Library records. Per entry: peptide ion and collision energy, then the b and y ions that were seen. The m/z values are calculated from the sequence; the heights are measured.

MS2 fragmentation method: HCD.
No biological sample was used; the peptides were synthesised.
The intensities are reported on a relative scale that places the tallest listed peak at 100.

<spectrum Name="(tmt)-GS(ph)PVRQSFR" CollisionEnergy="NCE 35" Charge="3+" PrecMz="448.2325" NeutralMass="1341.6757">
<mzs>175.119 287.192 322.187 347.193 396.727 403.710 409.219 445.254 454.190 467.739 511.255 537.278 584.789 650.311</mzs>
<intensities>22 6 3 11 2 5 9 100 9 2 2 19 2 2</intensities>
<assignment>"y1" "b1" "y2" "y5 2+" "y6 2+" "b5 2+" "y3" "y7 2+" "b2" "b6 2+" "b7 2+" "y4" "b8 2+" "b4"</assignment>
</spectrum>

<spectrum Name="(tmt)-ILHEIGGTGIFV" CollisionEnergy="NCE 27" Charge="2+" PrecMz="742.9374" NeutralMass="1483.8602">
<mzs>265.155 343.254 446.776 456.338 475.287 515.272 525.811 536.308 554.322 593.397 610.864 650.351 684.398 722.440 763.435 835.524 892.545 949.567 1050.615 1107.636 1220.720</mzs>
<intensities>18 1 3 2 5 1 9 1 100 3 95 2 42 7 1 10 4 3 2 5 9</intensities>
<assignment>"y2" "b1" "b6 2+" "b2" "b7 2+" "y10 2+" "b8 2+" "y5" "b9 2+" "b3" "b10 2+" "y7" "b11 2+" "b4" "y8" "b5" "b6" "b7" "b8" "b9" "b10"</assignment>
</spectrum>

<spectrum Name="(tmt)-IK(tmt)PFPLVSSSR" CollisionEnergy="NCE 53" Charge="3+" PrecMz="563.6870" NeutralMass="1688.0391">
<mzs>175.119 262.151 343.254 349.183 350.760 373.214 399.286 436.215 472.820 521.347 535.283 577.889 648.367 673.903 700.512 745.420 797.565 892.489 944.633 989.541</mzs>
<intensities>93 20 85 19 100 1 11 27 92 4 24 5 12 1 8 27 1 4 3 16</intensities>
<assignment>"y1" "y2" "b1" "y3" "b2 2+" "y7 2+" "b3 2+" "y4" "b4 2+" "b5 2+" "y5" "b6 2+" "y6" "y10 2+" "b2" "y7" "b3" "y8" "b4" "y9"</assignment>
</spectrum>

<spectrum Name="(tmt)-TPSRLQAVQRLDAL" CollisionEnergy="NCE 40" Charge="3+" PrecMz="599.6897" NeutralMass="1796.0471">
<mzs>132.102 203.139 331.218 336.206 392.748 456.777 492.295 515.303 541.830 587.351 605.859 641.883 671.404 683.909 685.399 715.410 733.926 797.965 814.478 885.515 1013.574 1082.652 1126.658</mzs>
<intensities>39 20 100 41 2 22 54 30 76 11 46 7 4 7 4 26 46 4 33 52 26 4 17</intensities>
<assignment>"y1" "y2" "b1" "b4 2+" "b5 2+" "b6 2+" "b7 2+" "b3" "b8 2+" "y5" "b9 2+" "y11 2+" "b4" "b10 2+" "y12 2+" "y6" "y13 2+" "b12 2+" "y7" "y8" "y9" "b8" "y10"</assignment>
</spectrum>

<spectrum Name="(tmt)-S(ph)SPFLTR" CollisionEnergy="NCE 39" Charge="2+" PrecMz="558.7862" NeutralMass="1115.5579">
<mzs>175.119 276.167 389.251 397.169 484.201 536.319 633.372 720.404 728.322 841.406</mzs>
<intensities>100 17 8 19 8 7 33 22 22 6</intensities>
<assignment>"y1" "y2" "y3" "b1" "b2" "y4" "y5" "y6" "b4" "b5"</assignment>
</spectrum>

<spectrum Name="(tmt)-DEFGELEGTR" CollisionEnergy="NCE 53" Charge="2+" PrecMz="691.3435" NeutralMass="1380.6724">
<mzs>175.119 276.167 333.188 345.197 462.231 474.240 575.315 621.308 678.330 761.379 807.372 908.447</mzs>
<intensities>97 8 39 100 4 68 7 21 31 3 18 1</intensities>
<assignment>"y1" "y2" "y3" "b1" "y4" "b2" "y5" "b3" "b4" "y7" "b5" "y8"</assignment>
</spectrum>

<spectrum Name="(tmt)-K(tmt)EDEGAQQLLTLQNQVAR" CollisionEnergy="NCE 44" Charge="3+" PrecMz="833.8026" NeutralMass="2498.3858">
<mzs>175.119 246.156 294.218 345.224 358.739 416.252 473.283 480.774 509.284 521.804 544.803 587.326 587.428 608.832 672.862 715.385 716.471 729.404 828.469 831.498 929.516 960.540 1017.562 1042.600 1088.599 1155.684 1216.657 1283.743 1344.716 1411.802</mzs>
<intensities>49 13 4 7 9 100 6 31 46 2 35 15 13 53 31 20 5 8 17 33 35 9 17 29 20 13 9 8 3 3</intensities>
<assignment>"y1" "y2" "b1 2+" "y3" "b2 2+" "b3 2+" "y4" "b4 2+" "b5 2+" "y9 2+" "b6 2+" "y5" "b1" "b7 2+" "b8 2+" "y6" "b2" "b9 2+" "y7" "b3" "y8" "b4" "b5" "y9" "b6" "y10" "b7" "y11" "b8" "y12"</assignment>
</spectrum>

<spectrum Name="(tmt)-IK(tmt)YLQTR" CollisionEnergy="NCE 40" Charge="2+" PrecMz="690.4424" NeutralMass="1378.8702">
<mzs>175.119 276.167 343.254 404.225 488.833 517.309 519.319 552.863 603.387 680.373 700.512 863.576 976.660 1037.630 1104.718</mzs>
<intensities>100 20 38 12 44 19 9 59 19 27 31 29 23 36 22</intensities>
<assignment>"y1" "y2" "b1" "y3" "b4 2+" "y4" "y6 2+" "b5 2+" "b6 2+" "y5" "b2" "b3" "b4" "y6" "b5"</assignment>
</spectrum>

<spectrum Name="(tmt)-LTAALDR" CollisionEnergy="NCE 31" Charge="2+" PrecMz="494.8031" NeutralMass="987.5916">
<mzs>175.119 290.146 343.254 403.230 444.302 474.267 515.339 545.304 586.376 646.352 699.460 814.487</mzs>
<intensities>100 2 19 1 9 4 14 5 45 27 24 85</intensities>
<assignment>"y1" "y2" "b1" "y3" "b2" "y4" "b3" "y5" "b4" "y6" "b5" "b6"</assignment>
</spectrum>

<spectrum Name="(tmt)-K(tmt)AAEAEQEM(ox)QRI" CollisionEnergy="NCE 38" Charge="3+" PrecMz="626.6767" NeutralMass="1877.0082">
<mzs>132.102 288.203 294.218 329.736 365.255 429.776 465.295 529.816 563.297 587.428 593.845 658.367 692.340 729.502 731.884 795.914 858.545 929.582 949.441 1020.478 1058.625 1220.558 1291.595</mzs>
<intensities>4 8 31 32 45 100 48 95 12 6 86 86 4 3 8 4 4 3 4 5 6 3 1</intensities>
<assignment>"y1" "y2" "b1 2+" "b2 2+" "b3 2+" "b4 2+" "b5 2+" "b6 2+" "y4" "b1" "b7 2+" "b8 2+" "y5" "b3" "b9 2+" "b10 2+" "b4" "b5" "y7" "y8" "b6" "y10" "y11"</assignment>
</spectrum>